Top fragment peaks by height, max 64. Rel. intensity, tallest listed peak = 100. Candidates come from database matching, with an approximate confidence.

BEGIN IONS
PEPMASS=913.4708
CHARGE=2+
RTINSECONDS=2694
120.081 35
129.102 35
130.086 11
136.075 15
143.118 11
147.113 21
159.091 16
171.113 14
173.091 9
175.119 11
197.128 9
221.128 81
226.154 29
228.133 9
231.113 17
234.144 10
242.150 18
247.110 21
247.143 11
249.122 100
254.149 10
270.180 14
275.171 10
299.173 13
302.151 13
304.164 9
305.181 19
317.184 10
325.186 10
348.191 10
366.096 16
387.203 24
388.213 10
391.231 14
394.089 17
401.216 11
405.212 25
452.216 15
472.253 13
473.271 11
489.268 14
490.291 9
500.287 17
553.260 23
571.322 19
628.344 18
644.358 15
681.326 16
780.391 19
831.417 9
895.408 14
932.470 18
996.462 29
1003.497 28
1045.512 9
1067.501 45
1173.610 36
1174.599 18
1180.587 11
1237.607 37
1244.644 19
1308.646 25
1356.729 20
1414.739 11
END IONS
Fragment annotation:
immonium F	120.081
y1-H2O	129.102
y1-NH3	130.086
int. GL-CO	143.118
y1	147.113
int. GL	171.113
int. AT	173.091
a2	221.128
int. VQ	228.133
b2-H2O	231.113
y2	234.144
int. GLA	242.150
int. FV	247.143
b2	249.122
int. VGL	270.180
int. GLAG	299.173
int. FVG	304.164
y3	305.181
b3	348.191
b4-H2O	387.203
b4	405.212
y4	452.216
y5-CH4SO	489.268
b5-H2O	500.287
y5	553.260
b6-H2O	571.322
b7-H2O	628.344
y6	681.326
y7	780.391
y8-CH4SO	831.417
y8	895.408
y9-CH4SO	932.470
y9	996.462
y10-CH4SO	1003.497
y10	1067.501
y12-CH4SO	1173.610
y11	1180.587
y12	1237.607
y13-CH4SO	1244.644
y13	1308.646
Ranking:
#1 TFVGLAGLATDVQTM(ox)ASK | 0.99
PTMs: oxidation on M15 | Theoretical neutral mass: 1824.9292 Da | Share of listed intensity explained: 74% | Backbone bonds with an ion: 16 of 17 | Precursor neutral mass: 1824.927 Da

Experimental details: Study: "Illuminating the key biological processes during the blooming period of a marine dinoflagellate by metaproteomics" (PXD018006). The sample under study is from Prorocentrum donghaiense. Sample conditions: material: cells (field phytoplankton); setting: coastal sea, dinoflagellate bloom area; extract: tryptic peptides, high-pH reversed-phase fraction. The protease here was trypsin. Instrument used: Q Exactive HF. Fragmentation used: HCD.